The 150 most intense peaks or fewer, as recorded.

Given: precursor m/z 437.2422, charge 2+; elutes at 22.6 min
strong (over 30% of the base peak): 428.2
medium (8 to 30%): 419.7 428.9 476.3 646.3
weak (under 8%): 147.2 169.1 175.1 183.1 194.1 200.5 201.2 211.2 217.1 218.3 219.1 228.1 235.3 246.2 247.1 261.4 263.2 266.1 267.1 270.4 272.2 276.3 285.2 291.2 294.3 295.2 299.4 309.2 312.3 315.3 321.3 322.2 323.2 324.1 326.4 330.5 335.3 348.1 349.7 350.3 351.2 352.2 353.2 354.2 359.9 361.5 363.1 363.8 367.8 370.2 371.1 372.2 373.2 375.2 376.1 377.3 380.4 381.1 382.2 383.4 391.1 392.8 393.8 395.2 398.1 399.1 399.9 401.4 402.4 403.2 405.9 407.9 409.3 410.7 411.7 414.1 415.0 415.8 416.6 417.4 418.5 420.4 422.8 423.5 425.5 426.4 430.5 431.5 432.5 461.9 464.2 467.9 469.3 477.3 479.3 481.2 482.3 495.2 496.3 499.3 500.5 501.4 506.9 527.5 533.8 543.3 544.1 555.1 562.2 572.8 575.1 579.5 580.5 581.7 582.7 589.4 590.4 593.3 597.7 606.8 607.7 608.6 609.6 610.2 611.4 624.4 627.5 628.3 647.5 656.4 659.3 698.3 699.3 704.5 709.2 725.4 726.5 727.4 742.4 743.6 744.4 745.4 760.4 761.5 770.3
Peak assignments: y2 = 246.2 | y3 = 375.2 | y4 = 476.3 | y6 = 646.3 | b4-NH3 = 381.1 | precursor-H2O++ = 428.2 | y3 M+1 = 376.1 | b4-NH3 M+1 = 382.2 | y4 M+1 = 477.3 | y6 M+1 = 647.5
ID: LNGITEAR (confidence 0.99)
Matched intensity: 58% | Source protein: Putative endopeptidase (SAMN02745229_03745, A0A1M6EM26) | Organism: Butyrivibrio fibrisolvens | Precursor neutral mass: 872.470 Da | Residues the ladder does not order: L1-N2, G3-I4, A7-R8

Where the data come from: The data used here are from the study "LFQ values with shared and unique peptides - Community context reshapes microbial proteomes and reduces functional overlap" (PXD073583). The sample: medium: YCFA medium. The digest was prepared with trypsin. Note that fragmentation was by CID. Low-resolution MS/MS; allow 0.5 m/z on fragment masses.